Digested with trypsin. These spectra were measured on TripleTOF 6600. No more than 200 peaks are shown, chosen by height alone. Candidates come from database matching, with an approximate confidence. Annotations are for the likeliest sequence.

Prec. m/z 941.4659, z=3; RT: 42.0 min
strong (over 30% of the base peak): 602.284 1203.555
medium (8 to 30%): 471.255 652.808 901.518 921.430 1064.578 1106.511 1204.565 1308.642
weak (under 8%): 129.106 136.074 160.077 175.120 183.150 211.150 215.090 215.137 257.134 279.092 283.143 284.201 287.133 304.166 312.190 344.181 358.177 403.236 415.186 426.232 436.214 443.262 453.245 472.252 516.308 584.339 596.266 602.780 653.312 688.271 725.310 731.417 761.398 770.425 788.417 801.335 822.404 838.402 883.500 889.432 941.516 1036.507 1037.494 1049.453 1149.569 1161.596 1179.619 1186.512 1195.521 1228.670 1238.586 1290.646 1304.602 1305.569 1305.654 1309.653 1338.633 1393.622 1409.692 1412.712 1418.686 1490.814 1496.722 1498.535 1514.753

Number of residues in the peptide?
Length: 25 residues.

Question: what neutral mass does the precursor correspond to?
Take the m/z, subtract 1.00728, multiply what remains by 3, and you get 2821.376 Da.

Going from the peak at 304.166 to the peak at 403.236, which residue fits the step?
Spacing 99.070 -> valine (V), residue mass 99.068.

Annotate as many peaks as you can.
175.120	y1
304.166	y2
403.236	y3
516.308	y4
761.398	y6
921.430	y7
1106.511	y9
1203.555	y10
602.284	y10²⁺
1304.602	y11
652.808	y11²⁺
1514.753	y13
822.404	y14²⁺
287.133	b3
358.177	b4
471.255	b5
584.339	b6
731.417	b7
788.417	b8
901.518	b9
1064.578	b10
1179.619	b11
1308.642	b12
1186.512	y10-NH3
1496.722	y13-H2O
1037.494	y18-H2O²⁺
453.245	b5-H2O
770.425	b8-H2O
883.500	b9-H2O
1161.596	b11-H2O
1290.646	b12-H2O
443.262	a5
215.137	internal-LT
312.190	internal-PLT
136.074	Imm-Y
653.312	y11²⁺+i
1204.565	y10+i
1309.653	b12+i

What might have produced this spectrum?
TGQALIFGIYDEPLTPGQC[+57.0215]NMIVER (confident)

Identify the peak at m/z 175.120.
Ion y1 is the peak at m/z 175.120: the last residue (R), charge 1+.

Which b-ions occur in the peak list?
b3, b4, b5, b6, b7, b8, b9, b10, b11 and b12.

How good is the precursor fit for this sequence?
Computed m/z 941.4666, giving -0.7 ppm error.